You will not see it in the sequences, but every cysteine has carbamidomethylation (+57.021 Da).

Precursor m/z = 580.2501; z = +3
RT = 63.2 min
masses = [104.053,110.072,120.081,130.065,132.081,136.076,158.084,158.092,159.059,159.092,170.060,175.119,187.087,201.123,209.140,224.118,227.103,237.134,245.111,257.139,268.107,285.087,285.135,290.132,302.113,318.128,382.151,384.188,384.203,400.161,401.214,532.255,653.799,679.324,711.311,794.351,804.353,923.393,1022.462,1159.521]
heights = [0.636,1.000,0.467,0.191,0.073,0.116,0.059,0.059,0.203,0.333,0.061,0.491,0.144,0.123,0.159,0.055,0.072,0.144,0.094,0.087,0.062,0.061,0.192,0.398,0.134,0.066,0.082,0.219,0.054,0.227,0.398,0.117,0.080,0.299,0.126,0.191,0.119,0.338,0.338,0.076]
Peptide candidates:
  MWDFHVEDFMPER | 0.99
Modified residues: none
Elemental formula: C79H107N19O22S2
Share of listed intensity explained: 84%
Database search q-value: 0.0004
Protein match: Alpha-2-macroglobulin (yfhM, P76578)
Protein positions: 474-486
Species: Escherichia coli
Peaks accounted for: 104.05 is immonium M, 110.07 is immonium H, 120.08 is immonium F, 158.09 is y1-NH3, 159.09 is immonium W, 175.12 is y1, 209.14 is int(HV-CO), 227.10 is int(PE), 237.13 is int(HV), 257.14 is int(FH-CO), 285.14 is int(FH), 290.13 is a2, 302.11 is int(WD), 318.13 is b2, 384.19 is y3-NH3, 384.20 is int(FHV), 400.16 is int(DFH), 401.21 is y3, 532.26 is y4, 653.80 is y10 2+, 679.32 is y5, 711.31 is y11 2+, 794.35 is y6, 804.35 is y12 2+, 923.39 is y7, 1022.46 is y8, 1159.52 is y9

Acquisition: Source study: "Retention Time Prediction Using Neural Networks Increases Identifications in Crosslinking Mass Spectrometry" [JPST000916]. The origin of the sample is Escherichia coli. Recorded for this sample: strain: K-12 BW25113; material: cell lysate (soluble high molecular weight proteome); treatment: crosslinked with disuccinimidyl suberate; extract: SEC fractions pooled, SCX and hSAX fractionation; fraction: SCX 18, hSAX 10. Proteins were cut into peptides with trypsin. The spectra were recorded on Q Exactive.